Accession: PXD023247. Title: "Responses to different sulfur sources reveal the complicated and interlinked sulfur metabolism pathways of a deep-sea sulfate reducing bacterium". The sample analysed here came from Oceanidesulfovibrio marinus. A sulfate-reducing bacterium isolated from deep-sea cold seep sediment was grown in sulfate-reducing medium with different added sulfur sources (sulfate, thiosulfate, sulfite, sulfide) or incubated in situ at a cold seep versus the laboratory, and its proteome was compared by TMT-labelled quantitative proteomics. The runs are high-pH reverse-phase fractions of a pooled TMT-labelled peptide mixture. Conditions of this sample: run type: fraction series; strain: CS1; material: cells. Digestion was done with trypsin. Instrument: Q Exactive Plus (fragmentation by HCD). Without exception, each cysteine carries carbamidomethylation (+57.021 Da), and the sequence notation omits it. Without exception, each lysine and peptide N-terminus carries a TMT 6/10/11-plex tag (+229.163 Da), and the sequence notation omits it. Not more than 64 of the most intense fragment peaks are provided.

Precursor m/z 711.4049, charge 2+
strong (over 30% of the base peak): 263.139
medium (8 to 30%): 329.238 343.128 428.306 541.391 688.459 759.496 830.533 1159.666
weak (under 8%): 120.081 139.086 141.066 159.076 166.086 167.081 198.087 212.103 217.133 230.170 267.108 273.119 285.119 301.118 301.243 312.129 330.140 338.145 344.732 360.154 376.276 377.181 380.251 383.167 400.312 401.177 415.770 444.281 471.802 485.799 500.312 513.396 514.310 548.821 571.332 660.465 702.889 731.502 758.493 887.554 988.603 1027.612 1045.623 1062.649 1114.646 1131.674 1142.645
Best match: VVIFAAGTGNPF, 99%
Chemical formula: C65[13C]4H105N14[15N]O17; Calculated monoisotopic mass: 1420.7917 Da; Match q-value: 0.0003; From protein: Uridylate kinase (pyrH, A0ABX6NEZ3); Location: 128-139; Protein's organism: Oceanidesulfovibrio marinus; Termini: one end was not made by the enzyme
Labelled peaks: 166.086 (y1 +F); 263.139 (y2 +P); 377.181 (y3 +N); 329.238 (b1 +V); 428.306 (b2 +V); 541.391 (b3 +I); 688.459 (b4 +F); 759.496 (b5 +A); 830.533 (b6 +A); 887.554 (b7 +G); 988.603 (b8 +T); 1045.623 (b9 +G); 1159.666 (b10 +N); 360.154 (y3-NH3); 1027.612 (b9-H2O); 1142.645 (b10-NH3); 301.243 (a1); 400.312 (a2); 513.396 (a3); 660.465 (a4); 731.502 (a5); 1131.674 (a10); 702.889 (precursor-NH3^2+); 141.066 (int(GT-H2O)); 159.076 (int(GT)); 212.103 (int(NP)); 273.119 (int(TGN)); 330.140 (int(GTGN)); 120.081 (imm. F); 230.170 (cleaved tag)